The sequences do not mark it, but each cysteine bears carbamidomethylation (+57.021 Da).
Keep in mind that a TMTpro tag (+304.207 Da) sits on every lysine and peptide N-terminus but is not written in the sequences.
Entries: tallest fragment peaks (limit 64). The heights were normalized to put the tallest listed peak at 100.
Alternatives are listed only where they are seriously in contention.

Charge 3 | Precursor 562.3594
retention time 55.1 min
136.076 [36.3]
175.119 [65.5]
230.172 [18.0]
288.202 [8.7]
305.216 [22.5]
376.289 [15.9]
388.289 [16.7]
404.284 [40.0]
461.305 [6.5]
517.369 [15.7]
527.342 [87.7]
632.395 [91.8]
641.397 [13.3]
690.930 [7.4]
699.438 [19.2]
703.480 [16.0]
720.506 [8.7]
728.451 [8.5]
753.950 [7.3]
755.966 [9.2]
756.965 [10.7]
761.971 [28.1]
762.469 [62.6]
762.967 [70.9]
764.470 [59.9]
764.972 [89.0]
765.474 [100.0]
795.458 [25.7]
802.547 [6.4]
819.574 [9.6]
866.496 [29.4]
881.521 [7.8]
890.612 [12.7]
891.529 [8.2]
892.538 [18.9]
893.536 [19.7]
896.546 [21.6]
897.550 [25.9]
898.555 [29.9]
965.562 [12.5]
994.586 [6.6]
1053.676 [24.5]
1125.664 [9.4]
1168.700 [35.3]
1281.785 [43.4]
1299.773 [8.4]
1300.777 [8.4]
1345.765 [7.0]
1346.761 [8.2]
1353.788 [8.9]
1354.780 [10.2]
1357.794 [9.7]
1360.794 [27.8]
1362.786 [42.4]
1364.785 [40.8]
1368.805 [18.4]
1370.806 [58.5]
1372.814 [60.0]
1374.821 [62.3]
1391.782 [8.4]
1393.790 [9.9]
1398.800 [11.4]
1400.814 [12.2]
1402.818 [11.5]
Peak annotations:
- y_1 +R, 175.12
- y_2 +I, 288.20
- y_3 +K, 720.51
- y_4 +V, 819.57
- y_5 +A, 890.61
- y_6 +Y, 1053.68
- y_6^2, 527.34
- y_7 +D, 1168.70
- y_8 +I, 1281.79
- y_8^2, 641.40
- b_1 +V, 404.28
- b_2 +I, 517.37
- b_3 +D, 632.40
- b_4 +Y, 795.46
- b_5 +A, 866.50
- b_6 +V, 965.56
- b_7^2 +K, 699.44
- y_3-NH3, 703.48
- y_4-NH3, 802.55
- b_7-NH3^2, 690.93
- a_1, 376.29
- Y immonium, 136.08
- whole tag, 305.22
Peptide call: VIDYAVKIR [high, 99%]
Molecular formula: C66[13C]14H135N15[15N]4O19
Error: +1.8 ppm
Intensity explained: 38%
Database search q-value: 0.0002
From protein: Electron transfer flavoprotein subunit beta (ETFB, P38117)

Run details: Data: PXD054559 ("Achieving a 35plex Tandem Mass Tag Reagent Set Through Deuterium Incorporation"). Organism: Homo sapiens. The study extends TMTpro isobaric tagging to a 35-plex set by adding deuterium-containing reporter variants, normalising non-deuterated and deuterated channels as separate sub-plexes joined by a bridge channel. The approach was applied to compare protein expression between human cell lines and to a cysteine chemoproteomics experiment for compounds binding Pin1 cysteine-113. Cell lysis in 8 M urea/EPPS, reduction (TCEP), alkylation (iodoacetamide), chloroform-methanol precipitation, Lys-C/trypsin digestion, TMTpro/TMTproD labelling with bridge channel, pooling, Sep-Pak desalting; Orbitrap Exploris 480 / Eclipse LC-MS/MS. Experimental condition: material: cells. The digesting enzyme was trypsin. Fragment ions were generated by HCD.